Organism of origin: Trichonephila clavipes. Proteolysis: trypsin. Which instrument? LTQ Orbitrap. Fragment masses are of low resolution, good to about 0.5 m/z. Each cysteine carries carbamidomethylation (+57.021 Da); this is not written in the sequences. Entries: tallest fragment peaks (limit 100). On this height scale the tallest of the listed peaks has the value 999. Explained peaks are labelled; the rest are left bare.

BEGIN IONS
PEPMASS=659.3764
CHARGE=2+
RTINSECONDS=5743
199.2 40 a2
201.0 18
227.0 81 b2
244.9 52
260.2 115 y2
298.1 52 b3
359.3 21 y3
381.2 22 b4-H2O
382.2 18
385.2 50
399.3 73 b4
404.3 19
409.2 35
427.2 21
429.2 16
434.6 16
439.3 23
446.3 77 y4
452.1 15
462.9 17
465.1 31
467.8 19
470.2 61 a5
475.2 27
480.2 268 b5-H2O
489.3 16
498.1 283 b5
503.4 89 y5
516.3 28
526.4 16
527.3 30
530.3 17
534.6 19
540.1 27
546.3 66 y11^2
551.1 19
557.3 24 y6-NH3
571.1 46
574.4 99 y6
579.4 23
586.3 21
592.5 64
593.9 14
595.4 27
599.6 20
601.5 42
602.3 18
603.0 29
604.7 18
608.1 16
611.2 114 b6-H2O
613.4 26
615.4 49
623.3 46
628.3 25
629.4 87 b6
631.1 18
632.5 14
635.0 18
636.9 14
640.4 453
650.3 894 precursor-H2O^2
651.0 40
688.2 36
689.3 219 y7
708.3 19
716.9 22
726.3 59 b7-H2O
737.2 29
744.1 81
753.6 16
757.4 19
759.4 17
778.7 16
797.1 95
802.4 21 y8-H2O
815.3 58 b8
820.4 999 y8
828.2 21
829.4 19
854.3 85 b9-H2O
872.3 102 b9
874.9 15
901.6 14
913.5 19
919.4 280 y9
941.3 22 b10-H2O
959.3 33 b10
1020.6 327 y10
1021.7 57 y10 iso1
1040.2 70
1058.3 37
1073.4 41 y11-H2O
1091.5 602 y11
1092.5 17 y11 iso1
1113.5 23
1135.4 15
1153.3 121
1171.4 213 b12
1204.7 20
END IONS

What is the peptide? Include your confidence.
LLATVMDAGSVLK
ID confidence: 99%
Lower-ranked matches: none in contention

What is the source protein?
Spider silk-constituting element SpiCE-NMa1 (SpiCE-NMa1, A0A8X6WFD3), residues 52 to 64.

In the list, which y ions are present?
y2, y3, y4, y5, y6, y7, y8, y9, y10 and y11.